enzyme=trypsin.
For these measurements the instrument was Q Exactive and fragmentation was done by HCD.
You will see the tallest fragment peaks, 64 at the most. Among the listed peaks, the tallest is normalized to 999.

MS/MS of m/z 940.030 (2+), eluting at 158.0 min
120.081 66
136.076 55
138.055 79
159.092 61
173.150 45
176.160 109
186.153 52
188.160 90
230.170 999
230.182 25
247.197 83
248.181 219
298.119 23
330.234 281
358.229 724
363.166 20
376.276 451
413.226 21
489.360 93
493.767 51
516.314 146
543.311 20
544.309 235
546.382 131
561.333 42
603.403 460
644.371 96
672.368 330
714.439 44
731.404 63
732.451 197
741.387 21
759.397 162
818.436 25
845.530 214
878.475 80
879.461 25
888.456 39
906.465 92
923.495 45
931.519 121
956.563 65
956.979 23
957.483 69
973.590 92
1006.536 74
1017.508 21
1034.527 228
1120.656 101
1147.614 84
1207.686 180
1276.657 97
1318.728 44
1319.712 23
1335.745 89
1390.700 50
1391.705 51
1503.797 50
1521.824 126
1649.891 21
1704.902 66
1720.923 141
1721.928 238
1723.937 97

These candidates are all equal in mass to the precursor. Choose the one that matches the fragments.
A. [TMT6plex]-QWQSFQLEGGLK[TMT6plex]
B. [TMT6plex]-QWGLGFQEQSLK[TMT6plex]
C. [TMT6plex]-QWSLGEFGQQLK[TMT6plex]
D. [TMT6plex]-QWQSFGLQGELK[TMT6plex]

Option A: [TMT6plex]-QWQSFQLEGGLK[TMT6plex]. Matches among the b and y ions: 21 for A, 8 for B, 8 for C and 14 for D.

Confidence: 99%
Peak identities:
immonium F: 120.081
immonium W: 159.092
cleaved tag: 230.170
a1: 330.234
b1: 358.229
internal QSF: 363.166
y1: 376.276
y2: 489.360
a2: 516.314
b2: 544.309
y3: 546.382
y4: 603.403
a3: 644.371
b3: 672.368
y5-H2O: 714.439
a4: 731.404
y5: 732.451
b4-H2O: 741.387
b4: 759.397
y6: 845.530
a5: 878.475
b5-H2O: 888.456
b5: 906.465
parent-NH3^2: 931.519
y7-NH3: 956.563
y7: 973.590
a6: 1006.536
b6-NH3: 1017.508
b6: 1034.527
y8: 1120.656
b7: 1147.614
y9: 1207.686
b8: 1276.657
y10-NH3: 1318.728
y10: 1335.745
b10: 1390.700
b10+i: 1391.705
b11: 1503.797
y11: 1521.824